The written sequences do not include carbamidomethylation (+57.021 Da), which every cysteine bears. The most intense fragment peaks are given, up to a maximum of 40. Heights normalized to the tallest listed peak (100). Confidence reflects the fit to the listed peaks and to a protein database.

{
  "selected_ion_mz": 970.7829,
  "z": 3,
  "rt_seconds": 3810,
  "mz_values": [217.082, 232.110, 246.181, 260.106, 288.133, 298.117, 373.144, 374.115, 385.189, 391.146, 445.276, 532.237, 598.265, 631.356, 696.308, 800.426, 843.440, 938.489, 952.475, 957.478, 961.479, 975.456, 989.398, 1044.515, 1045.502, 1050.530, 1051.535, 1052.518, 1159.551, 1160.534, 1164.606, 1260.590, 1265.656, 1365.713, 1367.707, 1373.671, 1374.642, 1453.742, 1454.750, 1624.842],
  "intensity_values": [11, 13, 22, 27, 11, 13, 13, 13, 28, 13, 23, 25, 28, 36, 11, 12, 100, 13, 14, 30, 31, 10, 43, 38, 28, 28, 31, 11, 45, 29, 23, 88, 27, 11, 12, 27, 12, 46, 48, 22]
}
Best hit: QMMTQEKEPGFTEITDSNPDWQAVK
Match confidence: probable
Molecular formula: C125H192N32O44S2 | Cleavages seen: 11 of 24 | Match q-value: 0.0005 | Order not fixed by the main ion series: Q1-M2, T4-E13, P19-D20, Q22-A23, V24-K25
Peak assignments: 217.08 int(TD), 232.11 a2, 246.18 y2, 260.11 b2, 374.12 b3-17, 391.15 b3, 445.28 y4, 532.24 int(PGFTE), 598.27 int(PDWQA), 631.36 y5, 696.31 b12-17(2+), 843.44 y7, 957.48 y8, 989.40 b8-17, 1044.52 y9, 1159.55 y10, 1260.59 y11, 1373.67 y12

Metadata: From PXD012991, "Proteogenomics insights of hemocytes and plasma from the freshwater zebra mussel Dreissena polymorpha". Sampled organism(s): Dreissena polymorpha. Proteogenomic study of zebra mussel hemolymph combining RNA-seq-derived protein databases with shotgun proteomics to discover immune proteins in hemocytes and plasma. Four hemolymph-derived protein samples were analysed. Proteins were subjected to digestion with trypsin. The instrument in this experiment was Q Exactive.